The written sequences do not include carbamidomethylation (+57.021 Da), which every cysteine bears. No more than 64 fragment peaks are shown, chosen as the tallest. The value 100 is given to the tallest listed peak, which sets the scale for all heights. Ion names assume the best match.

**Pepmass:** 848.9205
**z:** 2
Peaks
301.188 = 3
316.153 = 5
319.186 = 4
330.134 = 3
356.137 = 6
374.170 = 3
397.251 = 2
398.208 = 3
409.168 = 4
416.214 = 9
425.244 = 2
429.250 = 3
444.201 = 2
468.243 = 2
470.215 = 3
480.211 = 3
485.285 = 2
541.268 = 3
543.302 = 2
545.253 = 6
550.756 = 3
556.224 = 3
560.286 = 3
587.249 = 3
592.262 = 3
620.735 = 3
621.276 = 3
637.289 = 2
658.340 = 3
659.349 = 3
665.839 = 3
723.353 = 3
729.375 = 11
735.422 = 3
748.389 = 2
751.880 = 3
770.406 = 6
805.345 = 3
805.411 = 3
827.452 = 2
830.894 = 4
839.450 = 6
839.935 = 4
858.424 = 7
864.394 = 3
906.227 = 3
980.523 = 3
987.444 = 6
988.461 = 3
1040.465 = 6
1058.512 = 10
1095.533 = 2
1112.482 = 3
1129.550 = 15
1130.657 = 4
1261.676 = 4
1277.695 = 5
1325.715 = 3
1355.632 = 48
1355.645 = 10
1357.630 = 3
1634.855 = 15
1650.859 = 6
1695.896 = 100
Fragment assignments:
| m/z | ion |
|---|---|
| 301.188 | y3 +GPK |
| 416.214 | y4 +N[+0.9840] |
| 545.253 | y5 +E |
| 658.340 | y6 +L |
| 729.375 | y7 +A |
| 858.424 | y8 +E |
| 987.444 | y9 +E |
| 1058.512 | y10 +A |
| 1129.550 | y11 +A |
| 1355.632 | y13 +PE |
| 621.276 | y12-NH3 2+ |
Proposed sequence: VLEPEAAEEALEN[+0.9840]GPK
Assignment confidence: secure
Molecular formula: C73H117N17O29 | Precursor mass error: +3.6 ppm | Intensity explained: 29% | Precursor neutral mass: 1695.826 Da

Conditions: Taxonomy: Mus musculus. Sample conditions: material: sperm from caudal epididymis; time: 8 weeks old; multiplexed genotypes: Tmem232 knockout and wild type. Protease for the digest: trypsin. Measurements were performed with timsTOF Pro as the instrument. Processing: isotope clusters collapsed and converted to charge 1; other peaks left as measured.